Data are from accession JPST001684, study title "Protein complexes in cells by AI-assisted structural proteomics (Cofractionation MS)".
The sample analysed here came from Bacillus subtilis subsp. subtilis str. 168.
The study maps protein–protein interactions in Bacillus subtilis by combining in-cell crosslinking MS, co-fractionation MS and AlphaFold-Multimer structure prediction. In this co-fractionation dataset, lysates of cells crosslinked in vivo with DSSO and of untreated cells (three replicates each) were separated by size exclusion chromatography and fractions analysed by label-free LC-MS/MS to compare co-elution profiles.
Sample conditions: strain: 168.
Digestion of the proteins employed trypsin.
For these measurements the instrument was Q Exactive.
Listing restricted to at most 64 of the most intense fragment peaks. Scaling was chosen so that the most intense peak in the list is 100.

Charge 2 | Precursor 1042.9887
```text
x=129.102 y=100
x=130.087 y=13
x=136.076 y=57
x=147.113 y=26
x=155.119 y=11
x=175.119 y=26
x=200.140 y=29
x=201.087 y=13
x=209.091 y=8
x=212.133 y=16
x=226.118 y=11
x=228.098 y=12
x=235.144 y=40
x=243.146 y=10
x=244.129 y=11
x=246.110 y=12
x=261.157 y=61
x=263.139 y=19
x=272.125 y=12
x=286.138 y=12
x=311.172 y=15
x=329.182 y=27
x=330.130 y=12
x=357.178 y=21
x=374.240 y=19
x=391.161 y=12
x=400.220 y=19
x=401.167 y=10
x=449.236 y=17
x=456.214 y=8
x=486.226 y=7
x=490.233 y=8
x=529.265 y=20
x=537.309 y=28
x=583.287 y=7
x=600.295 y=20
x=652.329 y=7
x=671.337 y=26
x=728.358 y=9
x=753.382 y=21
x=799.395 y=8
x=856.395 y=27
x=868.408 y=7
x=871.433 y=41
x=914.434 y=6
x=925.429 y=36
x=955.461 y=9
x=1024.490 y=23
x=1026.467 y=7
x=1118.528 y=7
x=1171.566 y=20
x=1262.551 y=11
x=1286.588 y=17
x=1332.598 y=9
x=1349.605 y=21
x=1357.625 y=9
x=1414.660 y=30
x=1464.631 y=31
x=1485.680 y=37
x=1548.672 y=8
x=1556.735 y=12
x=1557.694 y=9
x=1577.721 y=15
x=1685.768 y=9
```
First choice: AKEAEAAGADFVGDTDYINK
Reliability: 99%
Mods: none
Formula: C90H137N23O34
Monoisotopic mass: 2083.9698 Da
Cleavages seen: 18 of 19
Protein: Large ribosomal subunit protein uL1 (rplA, Q06797)
Protein's organism: Bacillus subtilis
Observed mass: 2083.963 Da
Marked peaks: 129.102 [y1-H2O]; 130.087 [y1-NH3]; 136.076 [imm. Y]; 147.113 [y1]; 200.140 [b2]; 201.087 [int(EA)]; 243.146 [y2-H2O]; 244.129 [y2-NH3]; 261.157 [y2]; 272.125 [int(AEA)]; 311.172 [b3-H2O]; 329.182 [b3]; 330.130 [int(EAE)]; 374.240 [y3]; 391.161 [int(GADF)]; 400.220 [b4]; 401.167 [int(EAEA)]; 529.265 [b5]; 537.309 [y4]; 600.295 [b6]; 652.329 [y5]; 671.337 [b7]; 728.358 [b8]; 753.382 [y6]; 799.395 [b9]; 868.408 [y7]; 914.434 [b10]; 925.429 [y8]; 1024.490 [y9]; 1171.566 [y10]; 1286.588 [y11]; 1332.598 [b14]; 1357.625 [y12]; 1414.660 [y13]; 1485.680 [y14]; 1548.672 [b16]; 1556.735 [y15]; 1685.768 [y16]